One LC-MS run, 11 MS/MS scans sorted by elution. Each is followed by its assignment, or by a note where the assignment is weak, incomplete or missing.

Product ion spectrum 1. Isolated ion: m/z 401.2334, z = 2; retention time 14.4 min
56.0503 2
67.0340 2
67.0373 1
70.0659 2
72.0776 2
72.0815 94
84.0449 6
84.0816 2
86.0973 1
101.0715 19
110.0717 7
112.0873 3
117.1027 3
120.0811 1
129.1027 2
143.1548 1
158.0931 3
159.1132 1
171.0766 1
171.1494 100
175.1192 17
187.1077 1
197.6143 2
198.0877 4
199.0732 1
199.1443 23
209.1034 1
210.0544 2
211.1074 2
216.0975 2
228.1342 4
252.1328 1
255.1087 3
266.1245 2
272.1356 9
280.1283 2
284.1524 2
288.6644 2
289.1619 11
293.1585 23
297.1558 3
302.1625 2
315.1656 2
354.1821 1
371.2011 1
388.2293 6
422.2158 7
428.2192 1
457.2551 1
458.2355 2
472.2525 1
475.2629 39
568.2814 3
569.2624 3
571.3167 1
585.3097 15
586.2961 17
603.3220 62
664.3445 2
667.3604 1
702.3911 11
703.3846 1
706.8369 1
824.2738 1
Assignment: VVQSVNR, probability 0.95
Elemental formula: C33H60N12O11
Identified fragments:
- imm V, 72.0815
- imm Q-17, 84.0449
- imm Q, 101.0715
- imm R-17, 112.0873
- y1-17, 158.0931
- internal SV-28, 159.1132
- a2, 171.1494
- y1, 175.1192
- internal SV, 187.1077
- internal QS-18, 198.0877
- b2, 199.1443
- internal QS, 216.0975
- internal VQ, 228.1342
- y2-17, 272.1356
- y2, 289.1619
- y5-18^2, 293.1585
- internal VQS-18, 297.1558
- y5^2, 302.1625
- internal VQS, 315.1656
- y3-17, 371.2011
- y3, 388.2293
- y4-18, 457.2551
- y4-17, 458.2355
- y4, 475.2629
- y5-18, 585.3097
- y5-17, 586.2961
- y5, 603.3220
- y6, 702.3911

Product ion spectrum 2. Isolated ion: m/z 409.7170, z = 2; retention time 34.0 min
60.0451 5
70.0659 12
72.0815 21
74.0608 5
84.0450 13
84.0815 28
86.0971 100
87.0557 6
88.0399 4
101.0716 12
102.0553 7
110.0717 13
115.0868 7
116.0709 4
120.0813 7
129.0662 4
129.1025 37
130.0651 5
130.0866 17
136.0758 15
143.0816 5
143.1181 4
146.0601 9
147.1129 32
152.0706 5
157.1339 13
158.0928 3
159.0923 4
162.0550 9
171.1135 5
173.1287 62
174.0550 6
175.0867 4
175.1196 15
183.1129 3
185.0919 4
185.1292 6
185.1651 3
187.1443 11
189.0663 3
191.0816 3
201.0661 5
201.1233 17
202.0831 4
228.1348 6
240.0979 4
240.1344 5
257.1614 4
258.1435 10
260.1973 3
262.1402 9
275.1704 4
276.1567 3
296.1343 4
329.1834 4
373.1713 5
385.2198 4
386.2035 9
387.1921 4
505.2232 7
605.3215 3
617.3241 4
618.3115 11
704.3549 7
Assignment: SLLNEDK, probability 0.60
Identified fragments:
- a1, 60.0451
- imm E-18, 84.0450
- imm K-17, 84.0815
- imm L/I, 86.0971
- imm N, 87.0557
- imm D, 88.0399
- imm E, 102.0553
- y1-18, 129.1025
- y1-17, 130.0866
- y1, 147.1129
- a2, 173.1287
- b2-18, 183.1129
- b2, 201.1233
- internal LN, 228.1348
- y2, 262.1402
- y3-18, 373.1713
- y4, 505.2232
- y5, 618.3115

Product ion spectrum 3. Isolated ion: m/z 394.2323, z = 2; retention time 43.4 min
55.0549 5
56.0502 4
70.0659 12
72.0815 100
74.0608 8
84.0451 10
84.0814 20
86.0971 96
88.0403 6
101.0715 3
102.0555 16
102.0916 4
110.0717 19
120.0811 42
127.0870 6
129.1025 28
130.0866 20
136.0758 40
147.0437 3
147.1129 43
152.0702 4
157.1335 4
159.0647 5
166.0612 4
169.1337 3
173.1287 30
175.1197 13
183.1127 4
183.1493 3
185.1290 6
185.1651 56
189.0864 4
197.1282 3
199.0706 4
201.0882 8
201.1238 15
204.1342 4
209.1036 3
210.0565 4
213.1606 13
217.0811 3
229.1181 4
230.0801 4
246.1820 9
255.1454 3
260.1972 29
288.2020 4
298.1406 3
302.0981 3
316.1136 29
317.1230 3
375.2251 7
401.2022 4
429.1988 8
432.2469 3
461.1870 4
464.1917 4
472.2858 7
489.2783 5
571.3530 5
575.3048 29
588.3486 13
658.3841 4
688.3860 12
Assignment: VLAEDIK, probability 0.75
Identified fragments:
- imm V, 72.0815
- imm E-18, 84.0451
- imm K-17, 84.0814
- imm L/I, 86.0971
- imm D, 88.0403
- imm E, 102.0555
- y1-18, 129.1025
- y1-17, 130.0866
- y1, 147.1129
- internal LA-28, 157.1335
- internal LA, 185.1290
- a2, 185.1651
- internal AE, 201.0882
- internal DI-28, 201.1238
- b2, 213.1606
- internal DI, 229.1181
- y2, 260.1972
- internal AED, 316.1136
- y3, 375.2251
- internal LAED, 429.1988
- y5, 575.3048
- y6, 688.3860

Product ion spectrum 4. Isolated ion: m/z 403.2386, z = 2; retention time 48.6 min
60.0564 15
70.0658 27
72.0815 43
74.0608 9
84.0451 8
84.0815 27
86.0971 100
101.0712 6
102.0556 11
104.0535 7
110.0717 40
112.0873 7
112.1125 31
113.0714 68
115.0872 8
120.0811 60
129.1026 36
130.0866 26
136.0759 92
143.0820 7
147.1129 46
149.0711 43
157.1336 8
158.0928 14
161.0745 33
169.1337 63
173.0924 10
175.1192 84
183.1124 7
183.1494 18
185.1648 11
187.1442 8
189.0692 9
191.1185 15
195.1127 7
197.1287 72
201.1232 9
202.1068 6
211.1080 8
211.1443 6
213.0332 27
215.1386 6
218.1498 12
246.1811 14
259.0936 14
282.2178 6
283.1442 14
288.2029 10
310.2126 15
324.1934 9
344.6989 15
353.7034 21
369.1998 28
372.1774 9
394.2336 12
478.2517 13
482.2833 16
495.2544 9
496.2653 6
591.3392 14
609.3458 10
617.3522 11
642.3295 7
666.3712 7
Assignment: no reliable match

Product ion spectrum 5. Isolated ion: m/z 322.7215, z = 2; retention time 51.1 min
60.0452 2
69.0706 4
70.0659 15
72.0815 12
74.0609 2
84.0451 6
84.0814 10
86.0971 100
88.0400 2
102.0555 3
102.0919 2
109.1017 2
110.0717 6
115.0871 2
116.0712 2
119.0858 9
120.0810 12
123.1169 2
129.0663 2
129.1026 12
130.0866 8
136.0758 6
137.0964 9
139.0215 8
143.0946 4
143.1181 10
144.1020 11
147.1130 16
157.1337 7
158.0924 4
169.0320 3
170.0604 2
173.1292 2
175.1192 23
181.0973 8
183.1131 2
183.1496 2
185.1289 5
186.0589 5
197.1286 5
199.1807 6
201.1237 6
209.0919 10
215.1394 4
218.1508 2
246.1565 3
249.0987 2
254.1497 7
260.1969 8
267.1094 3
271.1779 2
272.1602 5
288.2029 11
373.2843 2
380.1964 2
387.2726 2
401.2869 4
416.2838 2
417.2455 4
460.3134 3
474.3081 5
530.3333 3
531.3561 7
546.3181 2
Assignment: no peptide assigned

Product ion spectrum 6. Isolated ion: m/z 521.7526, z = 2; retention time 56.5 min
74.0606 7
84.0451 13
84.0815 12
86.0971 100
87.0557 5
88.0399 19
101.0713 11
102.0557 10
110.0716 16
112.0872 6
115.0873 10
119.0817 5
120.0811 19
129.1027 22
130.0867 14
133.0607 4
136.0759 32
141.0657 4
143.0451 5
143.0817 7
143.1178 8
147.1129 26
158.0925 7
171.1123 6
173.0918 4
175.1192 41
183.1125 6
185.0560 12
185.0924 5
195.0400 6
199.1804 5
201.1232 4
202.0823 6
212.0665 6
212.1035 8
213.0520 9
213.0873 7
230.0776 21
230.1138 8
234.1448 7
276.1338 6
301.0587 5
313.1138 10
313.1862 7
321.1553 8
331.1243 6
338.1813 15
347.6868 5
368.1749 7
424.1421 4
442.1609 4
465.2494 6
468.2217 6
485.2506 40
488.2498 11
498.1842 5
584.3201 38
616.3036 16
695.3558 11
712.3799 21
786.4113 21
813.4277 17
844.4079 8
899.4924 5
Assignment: unknown

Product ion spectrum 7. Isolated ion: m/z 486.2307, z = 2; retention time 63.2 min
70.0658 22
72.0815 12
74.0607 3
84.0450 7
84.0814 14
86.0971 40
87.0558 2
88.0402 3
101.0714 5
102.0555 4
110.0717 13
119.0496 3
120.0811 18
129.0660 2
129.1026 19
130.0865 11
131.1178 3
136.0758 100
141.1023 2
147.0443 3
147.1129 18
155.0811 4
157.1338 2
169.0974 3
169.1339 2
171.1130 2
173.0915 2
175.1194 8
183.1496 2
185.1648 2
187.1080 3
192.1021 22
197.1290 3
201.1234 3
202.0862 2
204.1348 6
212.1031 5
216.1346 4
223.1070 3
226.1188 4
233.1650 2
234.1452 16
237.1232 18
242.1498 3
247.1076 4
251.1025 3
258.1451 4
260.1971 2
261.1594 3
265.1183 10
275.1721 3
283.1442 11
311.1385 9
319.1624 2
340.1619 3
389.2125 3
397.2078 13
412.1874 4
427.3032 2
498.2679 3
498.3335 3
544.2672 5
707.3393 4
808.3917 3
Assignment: YTYFYSK, probability 0.95
Elemental formula: C49H62N8O13
Identified fragments:
- imm T, 74.0607
- imm K-17, 84.0814
- imm F, 120.0811
- y1-18, 129.1026
- y1-17, 130.0865
- imm Y, 136.0758
- y1, 147.1129
- y2-18, 216.1346
- internal YS-28, 223.1070
- y2, 234.1452
- a2, 237.1232
- b2-18, 247.1076
- internal YS, 251.1025
- b2, 265.1183
- internal YF-28, 283.1442
- internal YF, 311.1385
- y3, 397.2078
- internal TYF, 412.1874
- y5, 707.3393
- y6, 808.3917

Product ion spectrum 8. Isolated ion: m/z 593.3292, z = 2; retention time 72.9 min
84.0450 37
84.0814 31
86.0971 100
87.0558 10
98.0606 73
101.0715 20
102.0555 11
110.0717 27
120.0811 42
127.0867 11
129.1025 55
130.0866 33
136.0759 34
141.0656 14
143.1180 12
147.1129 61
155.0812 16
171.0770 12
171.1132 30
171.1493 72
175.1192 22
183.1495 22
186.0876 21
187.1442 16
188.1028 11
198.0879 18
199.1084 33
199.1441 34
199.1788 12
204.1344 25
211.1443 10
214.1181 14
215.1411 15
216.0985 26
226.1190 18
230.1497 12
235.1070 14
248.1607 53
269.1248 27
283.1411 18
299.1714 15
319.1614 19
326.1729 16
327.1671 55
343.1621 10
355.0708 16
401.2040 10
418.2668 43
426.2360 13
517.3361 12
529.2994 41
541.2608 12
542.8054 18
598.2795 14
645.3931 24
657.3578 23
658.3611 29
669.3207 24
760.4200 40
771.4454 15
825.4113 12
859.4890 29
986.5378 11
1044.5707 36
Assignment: unassigned

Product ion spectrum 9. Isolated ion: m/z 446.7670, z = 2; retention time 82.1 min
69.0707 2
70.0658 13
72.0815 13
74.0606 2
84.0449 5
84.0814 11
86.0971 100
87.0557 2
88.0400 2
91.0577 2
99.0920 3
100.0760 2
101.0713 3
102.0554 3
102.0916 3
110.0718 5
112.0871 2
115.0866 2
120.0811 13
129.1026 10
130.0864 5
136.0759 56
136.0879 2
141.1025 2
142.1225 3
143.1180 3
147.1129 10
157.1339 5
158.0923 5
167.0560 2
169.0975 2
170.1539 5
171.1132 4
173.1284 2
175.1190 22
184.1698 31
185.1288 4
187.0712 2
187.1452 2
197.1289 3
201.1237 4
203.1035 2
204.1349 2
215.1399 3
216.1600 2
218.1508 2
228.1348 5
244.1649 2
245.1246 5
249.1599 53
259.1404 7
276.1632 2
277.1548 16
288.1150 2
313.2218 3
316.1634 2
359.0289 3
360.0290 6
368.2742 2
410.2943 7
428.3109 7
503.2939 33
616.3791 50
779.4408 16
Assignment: IYLGGITR, probability 0.70
Identified fragments:
- imm T, 74.0606
- imm L/I, 86.0971
- imm R-17, 112.0871
- imm Y, 136.0759
- internal LG-28, 143.1180
- y1-17, 158.0923
- internal LG, 171.1132
- y1, 175.1190
- internal IT-28, 187.1452
- internal IT-18, 197.1289
- internal IT, 215.1399
- internal LGG, 228.1348
- a2, 249.1599
- y2, 276.1632
- b2, 277.1548
- y5, 503.2939
- y6, 616.3791
- y7, 779.4408

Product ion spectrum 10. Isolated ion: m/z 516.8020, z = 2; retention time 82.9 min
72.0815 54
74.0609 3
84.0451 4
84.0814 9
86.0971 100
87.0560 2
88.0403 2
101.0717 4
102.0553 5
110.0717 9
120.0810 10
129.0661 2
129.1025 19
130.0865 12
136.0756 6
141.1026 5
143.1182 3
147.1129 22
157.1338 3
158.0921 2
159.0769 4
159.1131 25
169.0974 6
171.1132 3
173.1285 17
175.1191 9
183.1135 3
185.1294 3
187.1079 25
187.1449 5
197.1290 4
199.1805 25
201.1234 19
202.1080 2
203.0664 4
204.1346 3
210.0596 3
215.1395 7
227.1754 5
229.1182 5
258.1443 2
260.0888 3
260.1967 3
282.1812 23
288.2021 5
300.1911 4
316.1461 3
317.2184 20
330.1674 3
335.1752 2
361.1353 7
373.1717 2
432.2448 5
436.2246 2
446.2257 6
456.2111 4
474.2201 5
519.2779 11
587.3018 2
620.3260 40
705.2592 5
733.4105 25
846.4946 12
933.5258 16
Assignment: no confident match

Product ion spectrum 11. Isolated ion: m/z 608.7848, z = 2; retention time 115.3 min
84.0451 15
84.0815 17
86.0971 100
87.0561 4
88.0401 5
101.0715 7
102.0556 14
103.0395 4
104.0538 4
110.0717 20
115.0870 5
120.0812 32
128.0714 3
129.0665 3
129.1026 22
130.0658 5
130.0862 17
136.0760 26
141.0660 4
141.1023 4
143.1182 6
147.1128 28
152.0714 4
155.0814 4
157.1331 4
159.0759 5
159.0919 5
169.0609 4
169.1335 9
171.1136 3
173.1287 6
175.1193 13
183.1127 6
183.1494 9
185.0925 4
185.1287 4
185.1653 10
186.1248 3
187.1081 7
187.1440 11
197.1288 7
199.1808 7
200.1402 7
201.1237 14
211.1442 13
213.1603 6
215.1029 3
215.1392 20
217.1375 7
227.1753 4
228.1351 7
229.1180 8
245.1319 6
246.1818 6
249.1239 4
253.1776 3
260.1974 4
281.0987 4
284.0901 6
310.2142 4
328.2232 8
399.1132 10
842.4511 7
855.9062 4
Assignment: unknown

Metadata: Species listed for the study: Caenorhabditis elegans and Homo sapiens. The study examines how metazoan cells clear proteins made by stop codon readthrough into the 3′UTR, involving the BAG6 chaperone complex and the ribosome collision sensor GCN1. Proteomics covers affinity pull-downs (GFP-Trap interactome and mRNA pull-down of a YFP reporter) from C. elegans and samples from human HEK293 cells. The digestion used trypsin. The mass spectrometer used was Q Exactive HF, with HCD as the fragmentation method.